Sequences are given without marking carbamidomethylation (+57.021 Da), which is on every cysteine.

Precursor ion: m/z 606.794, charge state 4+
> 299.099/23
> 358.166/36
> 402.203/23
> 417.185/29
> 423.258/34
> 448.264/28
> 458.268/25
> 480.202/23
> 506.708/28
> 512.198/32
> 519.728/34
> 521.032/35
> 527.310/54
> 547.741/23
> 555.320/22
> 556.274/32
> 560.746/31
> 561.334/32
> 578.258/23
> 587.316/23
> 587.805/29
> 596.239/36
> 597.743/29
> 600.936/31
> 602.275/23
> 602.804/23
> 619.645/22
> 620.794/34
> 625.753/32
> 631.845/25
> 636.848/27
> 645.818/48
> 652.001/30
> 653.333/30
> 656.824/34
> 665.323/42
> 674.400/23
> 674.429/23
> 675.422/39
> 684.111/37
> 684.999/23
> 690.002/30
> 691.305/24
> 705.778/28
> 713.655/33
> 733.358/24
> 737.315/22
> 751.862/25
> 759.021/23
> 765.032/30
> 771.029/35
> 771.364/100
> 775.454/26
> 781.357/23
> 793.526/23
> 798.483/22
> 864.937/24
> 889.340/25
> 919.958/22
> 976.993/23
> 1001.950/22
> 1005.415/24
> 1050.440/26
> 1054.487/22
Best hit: IDENPEHTDTVEEEILHYLK - 90%
Mods: none | Matched intensity: 12% | Cleavages seen: 7 of 19 | Protein: Thioredoxin domain-containing protein (NEF87_001113, A0ABY6HMT9) | Protein positions: 147-166 | Taxon: Candidatus Lokiarchaeum
Labelled peaks: [(358.166, "b3+"), (423.258, "y3+"), (458.268, "y7++"), (587.316, "y9++"), (636.848, "y10++"), (771.029, "y19+++"), (919.958, "y15-NH3++"), (976.993, "y16++")]

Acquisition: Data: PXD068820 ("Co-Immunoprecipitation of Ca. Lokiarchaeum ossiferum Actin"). This one is from Candidatus Lokiarchaeum ossiferum. Experimental condition: material: formaldehyde-crosslinked cell lysate; treatment: anti-Lokiactin antibody pull-down; extract: immunoprecipitation, on-bead digest. Digestion was done with trypsin. Source instrument: timsTOF HT.